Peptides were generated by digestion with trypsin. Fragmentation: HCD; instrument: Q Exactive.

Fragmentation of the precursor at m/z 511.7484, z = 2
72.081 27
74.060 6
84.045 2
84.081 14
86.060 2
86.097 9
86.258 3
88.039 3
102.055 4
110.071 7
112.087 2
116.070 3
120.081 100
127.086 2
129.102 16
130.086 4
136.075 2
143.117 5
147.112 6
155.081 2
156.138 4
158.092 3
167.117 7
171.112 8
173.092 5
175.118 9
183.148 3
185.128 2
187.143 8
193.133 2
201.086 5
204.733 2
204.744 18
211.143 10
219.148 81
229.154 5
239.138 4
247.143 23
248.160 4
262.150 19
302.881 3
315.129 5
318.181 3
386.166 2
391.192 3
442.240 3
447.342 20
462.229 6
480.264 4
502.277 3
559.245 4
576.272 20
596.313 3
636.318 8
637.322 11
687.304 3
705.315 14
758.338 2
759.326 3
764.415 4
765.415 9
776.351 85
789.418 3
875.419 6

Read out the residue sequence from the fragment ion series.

The neutral mass is 1021.482 Da for the 2+ precursor at m/z 511.7484.

y series from the C-terminal end, starting value H2O + H+ (19.018):
y1 175.118: +156.100 = R
y2 262.150: +87.032 = S
y3 391.192: +129.042 = E
y4 462.229: +71.037 = A
y5 576.272: +114.043 = N
y6 705.315: +129.043 = E
y7 776.351: +71.036 = A
y8 875.419: +99.068 = V
Mass difference, last y ion to MH+: 147.07 = F

The b ions, taken from the N-terminus, build up from a proton (1.007):
b2 247.143: +246.136 = a gap (could be F + V, in either order)
b3 318.181: +71.038 = A

Match = FVAENAESR, mass (calc.) = 1021.483 Da.

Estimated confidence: 0.99
Marked peaks:
ion	m/z
y1+ +R	175.118
y2+ +S	262.150
y3+ +E	391.192
y4+ +A	462.229
y5+ +N	576.272
y6+ +E	705.315
y7+ +A	776.351
y8+ +V	875.419
b2+ +FV	247.143
b3+ +A	318.181
y1-NH3+	158.092
y5-NH3+	559.245
y6-H2O+	687.304
y7-H2O+	758.338
y7-NH3+	759.326
a2+	219.148
internal VA-CO	143.117
internal VA	171.112
internal AE-CO	173.092
internal AE	201.086
internal AEN	315.129
internal AENA	386.166
imm. V	72.081
imm. E-H2O	84.045
imm. E	102.055
imm. R-NH3	112.087
imm. F	120.081